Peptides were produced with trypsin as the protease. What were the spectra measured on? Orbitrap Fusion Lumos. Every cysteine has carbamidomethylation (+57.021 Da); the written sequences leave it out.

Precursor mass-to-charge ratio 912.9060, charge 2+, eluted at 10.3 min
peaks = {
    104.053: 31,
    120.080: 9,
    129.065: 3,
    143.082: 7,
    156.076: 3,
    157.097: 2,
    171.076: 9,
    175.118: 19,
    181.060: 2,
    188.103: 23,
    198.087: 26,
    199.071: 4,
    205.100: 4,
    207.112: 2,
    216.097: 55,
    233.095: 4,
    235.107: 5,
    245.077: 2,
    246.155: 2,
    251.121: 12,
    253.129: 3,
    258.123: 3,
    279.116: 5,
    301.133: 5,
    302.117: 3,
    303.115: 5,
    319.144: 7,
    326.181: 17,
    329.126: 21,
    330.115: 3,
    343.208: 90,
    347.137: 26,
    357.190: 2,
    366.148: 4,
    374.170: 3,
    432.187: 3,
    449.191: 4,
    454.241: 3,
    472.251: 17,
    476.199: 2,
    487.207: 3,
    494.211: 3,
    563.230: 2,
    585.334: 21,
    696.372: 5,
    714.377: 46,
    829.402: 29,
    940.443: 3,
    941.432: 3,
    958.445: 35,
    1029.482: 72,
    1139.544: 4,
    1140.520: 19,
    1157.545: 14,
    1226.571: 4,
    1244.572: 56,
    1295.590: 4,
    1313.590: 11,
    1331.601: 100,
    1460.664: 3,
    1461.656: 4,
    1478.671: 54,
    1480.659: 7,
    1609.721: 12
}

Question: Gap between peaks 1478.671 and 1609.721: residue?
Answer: A gap of 131.050 fits methionine (M), residue mass 131.040.

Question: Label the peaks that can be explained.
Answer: y1 +R = 175.12, y2 +A = 246.16, y3 +P = 343.21, y4 +E = 472.25, y5 +L = 585.33, y6 +E = 714.38, y7 +D = 829.40, y8 +E = 958.45, y9 +A = 1029.48, y10 +Q = 1157.55, y11 +S = 1244.57, y12 +S = 1331.60, y13 +F = 1478.67, y14 +M = 1609.72, b2 +NT = 216.10, b3 +M = 347.14, b4 +F = 494.21, y3-NH3 = 326.18, y4-H2O = 454.24, y6-H2O = 696.37, y8-H2O = 940.44, y10-NH3 = 1140.52, y11-H2O = 1226.57, y12-H2O = 1313.59, y13-H2O = 1460.66, y13-NH3 = 1461.66, b2-H2O = 198.09, b2-NH3 = 199.07, b3-H2O = 329.13, b4-H2O = 476.20, b5-H2O = 563.23, a2 = 188.10, a3 = 319.14, internal-TM-CO = 205.10, internal-FS-CO = 207.11, internal-TM = 233.10, internal-FS = 235.11, internal-ED = 245.08, internal-MF-CO = 251.12, internal-MF = 279.12, internal-MFS = 366.15, imm(M) = 104.05, imm(F) = 120.08

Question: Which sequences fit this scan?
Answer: NTMFSSQAEDELEPAR
Confidence: very strong

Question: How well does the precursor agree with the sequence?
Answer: We calculate m/z 912.9071, so the error is -1.2 ppm.

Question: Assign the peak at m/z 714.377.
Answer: The m/z 714.377 peak is y6, meaning the last 6 residues (ELEPAR), charge 1+.